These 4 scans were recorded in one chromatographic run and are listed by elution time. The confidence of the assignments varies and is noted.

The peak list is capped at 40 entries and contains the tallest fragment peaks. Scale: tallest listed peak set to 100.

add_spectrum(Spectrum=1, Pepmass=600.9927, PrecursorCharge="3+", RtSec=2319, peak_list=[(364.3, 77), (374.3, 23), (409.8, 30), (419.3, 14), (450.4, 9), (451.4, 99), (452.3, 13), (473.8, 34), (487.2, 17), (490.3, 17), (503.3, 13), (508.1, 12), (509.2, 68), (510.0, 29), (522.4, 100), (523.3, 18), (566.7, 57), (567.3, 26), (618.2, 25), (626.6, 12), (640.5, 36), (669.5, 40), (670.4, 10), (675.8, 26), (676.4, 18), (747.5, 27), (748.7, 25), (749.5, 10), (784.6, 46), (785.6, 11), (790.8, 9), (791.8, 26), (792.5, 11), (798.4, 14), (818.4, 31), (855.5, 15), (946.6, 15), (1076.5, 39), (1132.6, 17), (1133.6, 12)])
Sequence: unknown

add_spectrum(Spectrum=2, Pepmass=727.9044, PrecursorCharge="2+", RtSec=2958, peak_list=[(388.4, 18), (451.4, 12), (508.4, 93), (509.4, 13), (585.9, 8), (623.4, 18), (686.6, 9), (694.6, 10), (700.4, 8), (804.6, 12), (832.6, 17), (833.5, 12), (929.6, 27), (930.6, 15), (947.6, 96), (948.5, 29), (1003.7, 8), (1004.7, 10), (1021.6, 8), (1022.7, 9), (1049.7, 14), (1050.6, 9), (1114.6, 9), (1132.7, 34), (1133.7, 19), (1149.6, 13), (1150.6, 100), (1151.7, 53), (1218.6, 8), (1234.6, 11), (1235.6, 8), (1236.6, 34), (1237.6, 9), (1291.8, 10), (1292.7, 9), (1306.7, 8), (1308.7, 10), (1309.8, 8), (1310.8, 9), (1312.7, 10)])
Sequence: none found

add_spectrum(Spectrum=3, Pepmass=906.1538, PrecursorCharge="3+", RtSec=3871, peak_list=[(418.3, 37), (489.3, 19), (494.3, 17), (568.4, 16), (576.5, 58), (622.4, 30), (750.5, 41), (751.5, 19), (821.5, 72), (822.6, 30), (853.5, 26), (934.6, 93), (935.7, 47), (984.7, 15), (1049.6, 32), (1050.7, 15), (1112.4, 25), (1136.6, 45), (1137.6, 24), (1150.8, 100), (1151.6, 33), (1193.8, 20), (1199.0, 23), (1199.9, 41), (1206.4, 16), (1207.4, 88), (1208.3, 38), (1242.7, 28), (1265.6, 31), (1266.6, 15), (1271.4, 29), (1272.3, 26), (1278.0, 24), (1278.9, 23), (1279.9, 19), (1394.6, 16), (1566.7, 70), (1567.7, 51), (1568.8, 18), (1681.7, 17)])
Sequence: none found

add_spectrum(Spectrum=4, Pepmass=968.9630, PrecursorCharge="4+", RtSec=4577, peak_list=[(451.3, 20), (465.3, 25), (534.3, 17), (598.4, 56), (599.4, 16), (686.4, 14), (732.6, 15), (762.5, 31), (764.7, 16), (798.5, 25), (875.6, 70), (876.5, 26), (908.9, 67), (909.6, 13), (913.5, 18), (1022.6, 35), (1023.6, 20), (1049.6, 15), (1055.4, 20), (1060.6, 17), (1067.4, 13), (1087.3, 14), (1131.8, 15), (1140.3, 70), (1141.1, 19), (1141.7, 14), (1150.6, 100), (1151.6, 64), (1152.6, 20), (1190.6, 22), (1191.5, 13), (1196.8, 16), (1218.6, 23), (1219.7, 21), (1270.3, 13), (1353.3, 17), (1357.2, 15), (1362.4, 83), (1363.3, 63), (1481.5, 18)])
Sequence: [+42.0106]-MWGWLWTEAGAQYELENALGIGGFGYPAM[+15.9949]AAINAR, uncertain
Fragment annotation: 598.4 is y6-NH3, 599.4 is y6-NH3 M+1, 762.5 is y7, 913.5 is y9-NH3, 1150.6 is y11, 1151.6 is y11 M+1, 1353.3 is b24-H2O²⁺, 1362.4 is b24²⁺

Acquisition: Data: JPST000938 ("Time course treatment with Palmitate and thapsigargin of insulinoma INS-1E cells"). The sample was obtained from Rattus rattus. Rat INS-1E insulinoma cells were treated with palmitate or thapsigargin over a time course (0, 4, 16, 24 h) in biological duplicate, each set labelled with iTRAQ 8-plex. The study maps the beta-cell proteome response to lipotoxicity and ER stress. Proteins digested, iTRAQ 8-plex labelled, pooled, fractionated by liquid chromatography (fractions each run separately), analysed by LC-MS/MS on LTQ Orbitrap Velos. Experimental condition: material: INS-1E insulinoma cells; strain: INS-1E. Proteolytic enzyme: trypsin. Spectra from LTQ Orbitrap Velos, fragmentation method CID. Fragment m/z values are accurate only to about 0.5.